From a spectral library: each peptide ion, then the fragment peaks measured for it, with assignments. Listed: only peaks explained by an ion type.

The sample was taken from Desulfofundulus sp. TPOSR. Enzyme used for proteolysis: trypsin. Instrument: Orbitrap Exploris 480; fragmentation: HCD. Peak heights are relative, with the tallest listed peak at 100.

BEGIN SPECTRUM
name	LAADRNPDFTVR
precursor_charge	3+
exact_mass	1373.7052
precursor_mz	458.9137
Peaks
120.082=14 (Imm-F)
157.134=26 (a2)
158.094=3 (y1-NH3)
167.120=4 (b2-H2O)
175.120=22 (y1)
185.130=14 (b2)
255.149=3 (b5-H2O²⁺)
367.699=8 (y6²⁺)
502.771=11 (y8²⁺)
522.308=24 (y4)
560.287=8 (y9²⁺)
586.802=4 (y10-H2O²⁺)
587.295=4 (y10-NH3²⁺)
595.802=100 (y10²⁺)
622.813=11 (y11-NH3²⁺)
631.321=98 (y11²⁺)
637.338=4 (y5)
641.343=6 (b6)
716.378=3 (y6-H2O)
734.390=11 (y6)
848.442=6 (y7)
END SPECTRUM
Conf.: 0.99

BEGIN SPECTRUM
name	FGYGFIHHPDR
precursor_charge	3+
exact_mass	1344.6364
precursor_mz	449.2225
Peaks
110.072=52 (Imm-H)
120.081=100 (Imm-F)
136.076=23 (Imm-Y)
175.120=13 (y1)
177.103=9 (a2)
205.097=8 (b2)
262.635=3 (y4²⁺)
278.115=4 (internal GYG)
331.163=10 (y5²⁺)
368.164=3 (b3)
387.202=23 (y3)
455.242=3 (internal GFIH)
461.243=6 (y7²⁺)
489.751=16 (y8²⁺)
524.259=24 (y4)
571.285=9 (y9²⁺)
599.794=14 (y10²⁺)
600.295=18 (y10²⁺ isotope)
661.320=22 (y5)
774.408=8 (y6)
978.494=6 (y8)
END SPECTRUM
Conf.: 0.99

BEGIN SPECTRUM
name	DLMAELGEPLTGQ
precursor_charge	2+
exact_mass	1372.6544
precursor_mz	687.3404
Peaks
101.072=6 (Imm-Q)
104.054=18 (Imm-M)
130.051=16 (y1-NH3)
147.077=55 (y1)
159.078=6 (internal TG)
183.152=8 (internal PL-CO)
187.073=28 (y2-NH3)
201.088=6 (internal AE)
201.124=20 (a2)
203.086=6 (internal MA)
204.099=44 (y2)
211.146=8 (internal PL)
215.140=5 (internal LT)
227.105=5 (internal EP)
229.120=41 (b2)
284.127=12 (internal GEP)
305.148=33 (y3)
312.194=18 (internal PLT)
332.132=8 (internal MAE)
360.159=28 (b3)
429.201=10 (internal ELGE)
431.199=21 (b4)
445.217=4 (internal LMAE)
497.276=16 (y5-H2O)
498.261=12 (y5-NH3)
515.285=100 (y5)
560.238=19 (b5)
673.328=10 (b6)
730.352=11 (b7)
814.424=6 (y8)
859.384=8 (b8)
END SPECTRUM
Conf.: 0.99

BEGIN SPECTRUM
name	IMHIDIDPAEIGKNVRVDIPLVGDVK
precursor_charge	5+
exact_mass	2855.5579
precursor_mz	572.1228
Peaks
102.056=27 (Imm-E)
129.103=22 (y1-H2O)
130.087=16 (y1-NH3)
147.114=22 (y1)
246.182=63 (y2)
382.194=31 (b3)
418.230=67 (y4)
419.712=18 (b7²⁺)
517.297=82 (y5)
610.303=46 (b5)
641.377=15 (y18³⁺)
646.875=23 (y12-NH3²⁺)
673.026=87 (b18³⁺)
673.724=100 (y19³⁺)
710.716=59 (b19³⁺)
712.408=27 (y13²⁺)
723.393=15 (b6)
727.435=18 (y7)
804.985=15 (y15²⁺)
805.480=18 (y15²⁺ isotope)
838.418=24 (b7)
926.036=29 (y17²⁺)
1010.078=13 (y19²⁺)
END SPECTRUM
Conf.: 0.99

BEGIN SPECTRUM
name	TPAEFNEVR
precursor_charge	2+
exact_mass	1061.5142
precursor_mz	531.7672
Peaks
102.056=2 (Imm-E)
120.081=3 (Imm-F)
141.103=13 (internal PA-CO)
158.094=2 (y1-NH3)
169.098=17 (internal PA)
171.114=33 (a2)
173.093=3 (internal AE-CO)
175.120=19 (y1)
181.098=2 (b2-H2O)
199.109=21 (b2)
201.089=4 (internal AE)
252.137=4 (b3-H2O)
257.161=1 (y2-NH3)
262.119=1 (internal FN)
270.147=14 (b3)
274.189=18 (y2)
298.141=11 (internal PAE)
371.195=2 (a4)
381.180=2 (b4-H2O)
385.221=1 (y3-H2O)
399.192=7 (b4)
403.234=3 (y3)
445.211=2 (internal PAEF)
472.235=5 (y8-H2O²⁺)
481.243=78 (y8²⁺)
500.248=2 (y4-NH3)
517.275=18 (y4)
522.763=6 (parent-H2O²⁺)
528.247=2 (b5-H2O)
664.345=51 (y5)
688.302=3 (internal PAEFNE)
775.380=6 (y6-H2O)
789.351=2 (b7)
793.388=61 (y6)
846.420=2 (y7-H2O)
864.426=100 (y7)
961.479=16 (y8)
END SPECTRUM
Conf.: 0.99

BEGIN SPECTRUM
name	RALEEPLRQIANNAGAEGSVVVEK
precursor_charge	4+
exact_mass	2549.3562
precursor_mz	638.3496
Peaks
101.072=8 (Imm-Q)
102.056=18 (Imm-E)
129.067=8 (internal AG)
129.103=30 (y1-H2O)
147.114=10 (y1)
173.092=8 (internal AE-CO)
201.089=7 (internal AE)
229.119=11 (internal VE)
375.229=14 (y3)
470.268=11 (b4)
474.296=13 (y4)
502.615=8 (b13³⁺)
502.950=9 (b13³⁺ isotope)
526.297=21 (b14³⁺)
547.309=15 (b9²⁺)
599.321=9 (b5)
603.852=29 (b10²⁺)
660.396=8 (y6)
696.396=61 (b12²⁺)
717.417=39 (y7)
744.904=19 (b13-NH3²⁺)
753.418=100 (b13²⁺)
788.930=18 (b14²⁺)
808.923=12 (b15-NH3²⁺)
809.453=13 (b7)
817.446=41 (b15²⁺)
828.443=8 (y8-H2O)
846.473=30 (y8)
852.975=25 (b16²⁺)
917.486=19 (y9)
974.515=40 (y10)
END SPECTRUM
Conf.: 0.99